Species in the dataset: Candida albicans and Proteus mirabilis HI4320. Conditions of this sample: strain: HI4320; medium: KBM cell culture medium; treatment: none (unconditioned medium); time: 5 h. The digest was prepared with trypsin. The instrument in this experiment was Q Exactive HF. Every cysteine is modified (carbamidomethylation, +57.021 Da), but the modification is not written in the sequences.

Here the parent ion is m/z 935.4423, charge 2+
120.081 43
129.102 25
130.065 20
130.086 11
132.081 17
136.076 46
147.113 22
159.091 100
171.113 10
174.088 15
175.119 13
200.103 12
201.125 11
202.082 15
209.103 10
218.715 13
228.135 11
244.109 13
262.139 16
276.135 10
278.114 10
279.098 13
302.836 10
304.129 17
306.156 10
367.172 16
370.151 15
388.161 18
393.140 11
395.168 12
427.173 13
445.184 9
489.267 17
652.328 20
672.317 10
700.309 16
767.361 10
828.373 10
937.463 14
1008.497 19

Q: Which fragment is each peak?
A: y1 +K (147.113), y2 +D (262.139), y4 +NL (489.267), y5 +Y (652.328), y6 +D (767.361), y8 +GL (937.463), y9 +A (1008.497), b2 +NS (202.082), b3 +W (388.161), b4 +G (445.184), y1-H2O (129.102), y1-NH3 (130.086), b3-H2O (370.151), b4-H2O (427.173), a2 (174.088), internal GL (171.113), internal AQ (200.103), internal NL (228.135), internal WG (244.109), internal GFA (276.135), internal YN (278.114), internal DY (279.098), internal DYN (393.140), imm F (120.081), imm Y (136.076), imm W (159.091)

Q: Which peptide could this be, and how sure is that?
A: NSWGFAAQAGLDYNLDK [0.99]

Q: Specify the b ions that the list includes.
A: b2, b3 and b4.

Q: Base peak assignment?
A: The annotation at m/z 159.091 is imm W, which stands for the immonium ion of tryptophan.